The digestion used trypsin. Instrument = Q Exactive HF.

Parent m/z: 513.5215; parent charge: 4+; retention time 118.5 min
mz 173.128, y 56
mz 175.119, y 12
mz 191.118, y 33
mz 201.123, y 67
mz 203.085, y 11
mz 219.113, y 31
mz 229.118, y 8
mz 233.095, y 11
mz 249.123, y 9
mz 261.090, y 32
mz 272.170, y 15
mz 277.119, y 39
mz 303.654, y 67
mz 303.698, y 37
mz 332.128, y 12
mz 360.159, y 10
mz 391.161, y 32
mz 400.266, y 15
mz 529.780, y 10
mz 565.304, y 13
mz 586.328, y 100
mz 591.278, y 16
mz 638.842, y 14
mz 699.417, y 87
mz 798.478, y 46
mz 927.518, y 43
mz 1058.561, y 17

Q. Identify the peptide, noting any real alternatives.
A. TVFENIAFAMEVIGEKPR
Chance of being right: 99%

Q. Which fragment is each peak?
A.
m/z 173.128: a2
m/z 175.119: y1
m/z 191.118: AF-CO internal
m/z 201.123: b2
m/z 203.085: AM internal
m/z 219.113: AF internal
m/z 229.118: EV internal
m/z 233.095: ME-CO internal
m/z 249.123: FE-CO internal
m/z 261.090: ME internal
m/z 272.170: y2
m/z 277.119: FE internal
m/z 332.128: AME internal
m/z 360.159: MEV internal
m/z 391.161: FEN internal
m/z 400.266: y3
m/z 529.780: y9++
m/z 565.304: y10++
m/z 586.328: y5
m/z 591.278: b5
m/z 638.842: y11++
m/z 699.417: y6
m/z 798.478: y7
m/z 927.518: y8
m/z 1058.561: y9

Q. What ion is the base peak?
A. What appears at m/z 586.328 is y5, namely the last 5 residues (GEKPR), charge 1+.

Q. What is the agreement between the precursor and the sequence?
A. The mass error is +0.6 ppm, as the calculated m/z is 513.5212.

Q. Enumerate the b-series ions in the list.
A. b2 and b5.

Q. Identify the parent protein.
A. Cell division ATP-binding protein FtsE (ftsE, A0AAX1K3Y1), residues 97 to 114.